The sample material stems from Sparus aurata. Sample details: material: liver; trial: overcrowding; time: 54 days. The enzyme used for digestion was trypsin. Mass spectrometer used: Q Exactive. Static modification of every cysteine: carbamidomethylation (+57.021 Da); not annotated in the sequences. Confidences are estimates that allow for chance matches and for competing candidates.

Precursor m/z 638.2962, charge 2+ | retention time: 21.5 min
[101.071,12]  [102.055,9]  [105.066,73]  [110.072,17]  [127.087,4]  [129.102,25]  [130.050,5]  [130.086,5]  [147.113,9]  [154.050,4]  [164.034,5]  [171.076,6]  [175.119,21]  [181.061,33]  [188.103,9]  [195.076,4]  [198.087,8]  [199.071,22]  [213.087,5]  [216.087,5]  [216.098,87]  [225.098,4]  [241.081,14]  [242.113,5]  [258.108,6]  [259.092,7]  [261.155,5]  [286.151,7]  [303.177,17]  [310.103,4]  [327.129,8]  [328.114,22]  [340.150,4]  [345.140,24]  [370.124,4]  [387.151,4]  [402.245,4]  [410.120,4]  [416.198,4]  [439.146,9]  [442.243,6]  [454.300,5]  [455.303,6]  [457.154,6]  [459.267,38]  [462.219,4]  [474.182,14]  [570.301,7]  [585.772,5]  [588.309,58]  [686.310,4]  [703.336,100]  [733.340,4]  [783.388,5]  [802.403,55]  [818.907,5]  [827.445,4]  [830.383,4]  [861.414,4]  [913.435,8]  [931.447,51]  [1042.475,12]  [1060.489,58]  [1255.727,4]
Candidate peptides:
  SQEEVDEGVQR 99%
Modifications: none; Monoisotopic mass: 1274.5739 Da; Cleavages seen: 9 of 10; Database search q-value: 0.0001; Species: Sparus aurata; Observed mass: 1274.578 Da
Fragment matches: 101.071 [Imm-Q], 102.055 [Imm-E], 175.119 [y1], 188.103 [a2], 198.087 [b2-18], 199.071 [b2-17], 216.098 [b2], 241.081 [EE-18 internal], 258.108 [QE internal], 259.092 [EE internal], 286.151 [y2-17], 303.177 [y2], 327.129 [b3-18], 328.114 [b3-17], 345.140 [b3], 387.151 [QEE internal], 402.245 [y3], 442.243 [y4-17], 457.154 [b4-17], 459.267 [y4], 474.182 [b4], 570.301 [y5-18], 585.772 [y10-18^2], 588.309 [y5], 686.310 [y6-17], 703.336 [y6], 802.403 [y7], 913.435 [y8-18], 931.447 [y8], 1042.475 [y9-18], 1060.489 [y9]